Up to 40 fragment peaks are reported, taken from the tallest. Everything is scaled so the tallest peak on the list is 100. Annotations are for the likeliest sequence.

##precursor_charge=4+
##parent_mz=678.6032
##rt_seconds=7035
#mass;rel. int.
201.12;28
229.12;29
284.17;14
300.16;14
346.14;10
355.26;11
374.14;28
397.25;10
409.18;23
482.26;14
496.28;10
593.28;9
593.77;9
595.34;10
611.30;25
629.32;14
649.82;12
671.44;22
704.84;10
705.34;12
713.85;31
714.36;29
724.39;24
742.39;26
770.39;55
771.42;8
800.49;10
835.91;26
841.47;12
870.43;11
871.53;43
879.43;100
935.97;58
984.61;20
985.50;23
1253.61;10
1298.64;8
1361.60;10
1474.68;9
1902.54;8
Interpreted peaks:
mz,ion
284.17,y2
397.25,y3
870.43,y7
593.28,y10++
1298.64,y11
649.82,y11++
713.85,y12++
770.39,y13++
835.91,y14++
879.43,y15++
935.97,y16++
985.50,y17++
229.12,b2
300.16,b3
629.32,b6
742.39,b7
841.47,b8
704.84,y12-H2O++
705.34,y12-NH3++
611.30,b6-H2O
724.39,b7-H2O
201.12,a2
593.77,y10++ isotope
Candidates, best first:
- VEALESIVISMLQLAEDRDSDLHK: 99%
Mods: none | Chemical formula: C116H195N31O41S | Calculated monoisotopic mass: 2710.3847 Da | Matched intensity: 67% | Backbone bonds with an ion: 14 of 23 | Protein: Uncharacterized protein (Pden_0347, A1AYW7) | Location: 48-71 | Protein's organism: Paracoccus denitrificans | Observed mass: 2710.384 Da

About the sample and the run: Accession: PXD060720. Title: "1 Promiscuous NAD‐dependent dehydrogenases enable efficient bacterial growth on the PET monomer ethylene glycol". Sample source (organism): Paracoccus denitrificans SD1. Recorded for this sample: material: cells. Digestion: trypsin. Acquired on Orbitrap Exploris 480 with HCD.